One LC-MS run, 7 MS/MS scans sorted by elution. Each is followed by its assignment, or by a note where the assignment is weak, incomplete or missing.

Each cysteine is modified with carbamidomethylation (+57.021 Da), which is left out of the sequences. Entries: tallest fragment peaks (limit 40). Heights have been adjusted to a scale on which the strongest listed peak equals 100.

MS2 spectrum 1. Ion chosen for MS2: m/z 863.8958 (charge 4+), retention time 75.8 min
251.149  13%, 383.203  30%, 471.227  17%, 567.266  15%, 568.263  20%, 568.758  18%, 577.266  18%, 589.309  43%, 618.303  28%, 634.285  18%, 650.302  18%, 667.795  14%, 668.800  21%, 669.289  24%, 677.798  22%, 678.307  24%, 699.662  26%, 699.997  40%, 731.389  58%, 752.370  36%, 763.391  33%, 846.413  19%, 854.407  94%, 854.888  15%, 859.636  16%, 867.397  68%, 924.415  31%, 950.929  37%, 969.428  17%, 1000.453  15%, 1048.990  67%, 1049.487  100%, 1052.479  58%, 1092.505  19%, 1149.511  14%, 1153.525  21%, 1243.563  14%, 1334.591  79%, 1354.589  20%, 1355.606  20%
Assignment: RPSTFYDGQTNSPVGVCHIPMHDPYCSVTK with an M+2 precursor (90%)
Mods: only the fixed ones | Chemical formula: C149H224N42O47S3 | Theoretical neutral mass: 3449.5591 Da | Matched intensity: 77% | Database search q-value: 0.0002 | Neutral mass: 3451.554 Da (M+2 peak)
Fragment assignments:
ion	m/z
y18 2+ isotope	1049.487
y7	854.407
y11	1334.591
b7	867.397
y18 2+	1048.990
b9	1052.479
b5	589.309
y18 3+ isotope	699.997
y16 2+	950.929
b6	752.370
b8	924.415
y18 3+	699.662
b12-NH3 2+	669.289
b12 2+	677.798
b12-H2O 2+	668.800
b10	1153.525
b10-H2O 2+	568.263
b12	1354.589
y19 2+	1092.505
b10-NH3 2+	568.758
internal PVGVCH	650.302
b10 2+	577.266
b11 2+	634.285
y8	969.428
y17 2+	1000.453
y11 2+	667.795
y20 2+	1149.511
internal HI	251.149

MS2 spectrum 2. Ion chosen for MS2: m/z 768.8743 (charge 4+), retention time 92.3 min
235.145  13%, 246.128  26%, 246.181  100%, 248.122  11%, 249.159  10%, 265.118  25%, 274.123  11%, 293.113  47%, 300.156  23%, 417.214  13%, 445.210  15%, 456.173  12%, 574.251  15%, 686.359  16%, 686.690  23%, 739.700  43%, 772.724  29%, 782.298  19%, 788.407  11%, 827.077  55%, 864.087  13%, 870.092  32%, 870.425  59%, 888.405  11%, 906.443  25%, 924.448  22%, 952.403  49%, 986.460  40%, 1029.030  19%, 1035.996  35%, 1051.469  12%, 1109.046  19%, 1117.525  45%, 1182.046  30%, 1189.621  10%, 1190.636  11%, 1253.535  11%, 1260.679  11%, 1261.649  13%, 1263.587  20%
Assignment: EGLYEYVCPTWQERPRPQIGSYDVK with an M+2 precursor (90%)
Mods: only the fixed ones | Chemical formula: C138H204N36O42S | Theoretical neutral mass: 3069.4655 Da | Matched intensity: 48% | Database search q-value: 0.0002 | Neutral mass: 3071.468 Da (M+2 peak)
Fragment assignments:
ion	m/z
y2	246.181
y21 3+ isotope	870.425
y20 3+	827.077
y18 3+	739.700
y21 3+	870.092
y19 3+	772.724
b3	300.156
y17 3+ isotope	686.690
y22 3+	924.448
y18 2+	1109.046
y17 2+	1029.030
y17 3+	686.359
b5-H2O	574.251
b4-H2O	445.210
internal YEY	456.173

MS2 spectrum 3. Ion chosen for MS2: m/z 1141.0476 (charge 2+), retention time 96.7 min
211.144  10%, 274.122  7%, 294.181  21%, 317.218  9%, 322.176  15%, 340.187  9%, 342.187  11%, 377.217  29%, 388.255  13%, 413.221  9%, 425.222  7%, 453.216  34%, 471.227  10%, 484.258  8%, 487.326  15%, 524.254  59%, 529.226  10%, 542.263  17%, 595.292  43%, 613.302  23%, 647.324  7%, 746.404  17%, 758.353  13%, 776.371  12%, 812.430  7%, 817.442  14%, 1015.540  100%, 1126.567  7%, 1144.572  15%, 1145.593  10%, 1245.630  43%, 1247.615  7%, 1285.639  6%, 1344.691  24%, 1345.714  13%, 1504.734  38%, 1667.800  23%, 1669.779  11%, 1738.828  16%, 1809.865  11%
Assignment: EPIMAAYCVTEPTAGSDVAGIK with an M+1 precursor (99%)
Mods: only the fixed ones | Chemical formula: C98H158N24O34S2 | Theoretical neutral mass: 2279.0814 Da | Matched intensity: 85% | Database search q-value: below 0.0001 | Neutral mass: 2280.081 Da (M+1 peak)
Fragment assignments:
ion	m/z
y11	1015.540
b5-H2O	524.254
b6-H2O	595.292
y13	1245.630
y15	1504.734
b4-H2O	453.216
y14	1344.691
y16	1667.800
b6	613.302
y8	746.404
b5	542.263
y17	1738.828
b3-H2O	322.176
y12	1144.572
y5	487.326
y9	817.442
y4	388.255
b7-H2O	758.353
b7	776.371
y18	1809.865
internal PIM	342.187
b4	471.227
internal PI	211.144
internal PTAGSD	529.226
internal PIMA	413.221
y3	317.218
b3	340.187
internal PIMAA	484.258
y12-H2O	1126.567
internal PIMAAY	647.324
internal MAA	274.122

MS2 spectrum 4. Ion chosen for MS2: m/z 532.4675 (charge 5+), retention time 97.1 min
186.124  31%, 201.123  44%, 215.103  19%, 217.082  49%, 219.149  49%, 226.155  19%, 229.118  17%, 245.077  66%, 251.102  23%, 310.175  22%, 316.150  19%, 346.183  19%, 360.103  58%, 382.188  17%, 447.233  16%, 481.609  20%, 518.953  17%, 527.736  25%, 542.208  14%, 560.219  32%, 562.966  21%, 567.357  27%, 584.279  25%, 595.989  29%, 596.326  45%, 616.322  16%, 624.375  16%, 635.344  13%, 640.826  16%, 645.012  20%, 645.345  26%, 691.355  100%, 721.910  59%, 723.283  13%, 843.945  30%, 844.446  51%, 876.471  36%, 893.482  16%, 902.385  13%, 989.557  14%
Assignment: SLDEDYFVDEPKDLLGKPFHYK with an M+3 precursor (99%)
Mods: none | Chemical formula: C124H179N27O38 | Theoretical neutral mass: 2654.2904 Da | Matched intensity: 81% | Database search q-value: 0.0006 | Neutral mass: 2657.301 Da (M+3 peak)
Fragment assignments:
ion	m/z
y5	691.355
internal DE	245.077
y12 2+	721.910
internal DED	360.103
y14 2+ isotope	844.446
internal DE-CO	217.082
y15 3+ isotope	596.326
b2	201.123
y7	876.471
b5	560.219
internal GK	186.124
y14 2+	843.945
y15 3+	595.989
y16 3+ isotope	645.345
y2	310.175
y14 3+	562.966
y12 3+	481.609
y16 3+	645.012
internal PK	226.155
y5 2+	346.183
b3	316.150
internal VD	215.103
internal LD	229.118
internal PFH	382.188
internal PKDLLG	624.375
y3	447.233
y15 2+	893.482
y8	989.557
b5-H2O	542.208
b6	723.283

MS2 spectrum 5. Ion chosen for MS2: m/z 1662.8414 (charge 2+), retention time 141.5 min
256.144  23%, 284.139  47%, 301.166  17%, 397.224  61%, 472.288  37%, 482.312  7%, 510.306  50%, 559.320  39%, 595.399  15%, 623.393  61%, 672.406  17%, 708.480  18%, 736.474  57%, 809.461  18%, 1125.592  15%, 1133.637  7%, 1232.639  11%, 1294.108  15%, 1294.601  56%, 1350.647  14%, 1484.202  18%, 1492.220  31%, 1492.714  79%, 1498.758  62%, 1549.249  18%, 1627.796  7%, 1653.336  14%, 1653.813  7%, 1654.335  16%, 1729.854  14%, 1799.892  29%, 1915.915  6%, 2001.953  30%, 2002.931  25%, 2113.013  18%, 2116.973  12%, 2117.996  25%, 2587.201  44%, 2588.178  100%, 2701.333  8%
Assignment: LLLPWLPEMIDSDATEPFESQTHLSPTVR with an M+2 precursor (90%)
Mods: none | Chemical formula: C150H232N36O47S | Theoretical neutral mass: 3321.6591 Da | Matched intensity: 74% | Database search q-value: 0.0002 | Neutral mass: 3323.668 Da (M+2 peak)
Fragment assignments:
ion	m/z
y26 2+ isotope	1492.714
y13	1498.758
b5	623.393
internal LPW	397.224
b6	736.474
y23 2+ isotope	1294.601
internal LLPW	510.306
internal PW	284.139
y23	2587.201
y5	559.320
y4	472.288
y26 2+	1492.220
y18	2001.953
y16	1799.892
internal PW-CO	256.144
a6	708.480
y7	809.461
y6	672.406
a5	595.399
y10	1125.592
y23 2+	1294.108
p-NH3 2+	1653.336
y24 2+	1350.647
y19	2116.973
y14	1627.796

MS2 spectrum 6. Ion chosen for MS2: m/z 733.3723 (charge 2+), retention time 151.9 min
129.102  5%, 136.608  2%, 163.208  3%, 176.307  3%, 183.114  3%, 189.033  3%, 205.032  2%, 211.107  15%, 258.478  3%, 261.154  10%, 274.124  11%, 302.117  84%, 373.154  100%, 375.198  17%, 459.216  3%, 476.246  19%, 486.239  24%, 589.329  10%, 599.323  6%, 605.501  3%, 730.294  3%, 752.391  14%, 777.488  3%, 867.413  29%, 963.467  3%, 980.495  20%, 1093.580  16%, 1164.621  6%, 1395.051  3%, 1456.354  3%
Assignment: [Formyl]-CLALLDYLTNNK (90%)
Mods: formylation on the N-terminus | Chemical formula: C64H104N16O21S | Theoretical neutral mass: 1464.7283 Da | Matched intensity: 89% | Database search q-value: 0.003 | Neutral mass: 1464.730 Da
Fragment assignments:
ion	m/z
b3	373.154
b2	302.117
y7	867.413
b4	486.239
y8	980.495
y4	476.246
y3	375.198
y9	1093.580
y6	752.391
a2	274.124
y2	261.154
y5	589.329
b5	599.323
y10	1164.621
y1-H2O	129.102
y4-NH3	459.216
y8-NH3	963.467
b1	189.033

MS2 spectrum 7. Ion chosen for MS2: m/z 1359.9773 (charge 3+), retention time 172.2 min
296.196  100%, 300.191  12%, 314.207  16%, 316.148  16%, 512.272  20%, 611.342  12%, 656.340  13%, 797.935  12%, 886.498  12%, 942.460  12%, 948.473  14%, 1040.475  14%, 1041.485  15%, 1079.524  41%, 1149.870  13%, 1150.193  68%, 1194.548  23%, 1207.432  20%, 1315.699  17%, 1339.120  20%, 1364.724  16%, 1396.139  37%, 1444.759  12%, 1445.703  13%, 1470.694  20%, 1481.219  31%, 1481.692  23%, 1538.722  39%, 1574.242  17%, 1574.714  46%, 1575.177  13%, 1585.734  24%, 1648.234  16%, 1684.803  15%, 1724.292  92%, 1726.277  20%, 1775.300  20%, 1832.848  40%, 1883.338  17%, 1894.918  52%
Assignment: LTVVDTPGFADAVDNTYSWEPIVDYIDHQFESYLR with an M+2 precursor (55%); else LTVVDTPGFADAVDN[Deamidated]TYSWEPIVDYIDHQFESYLR with an M+1 precursor (35%)
Neutral mass: 4076.910 Da (M+2 peak)
Fragment assignments (top candidate):
ion	m/z
b3-H2O	296.196
y29 2+	1724.292
y15	1894.918
y8	1079.524
y12	1585.734
y9	1194.548
y11	1470.694
b3	314.207
internal VDT	316.148
y13	1684.803
y7	942.460
b6-H2O	611.342
internal TVV	300.191

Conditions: The sample was taken from Nematostella vectensis. Peptides were generated by digestion with trypsin. MS instrument: Q Exactive | fragmentation: HCD.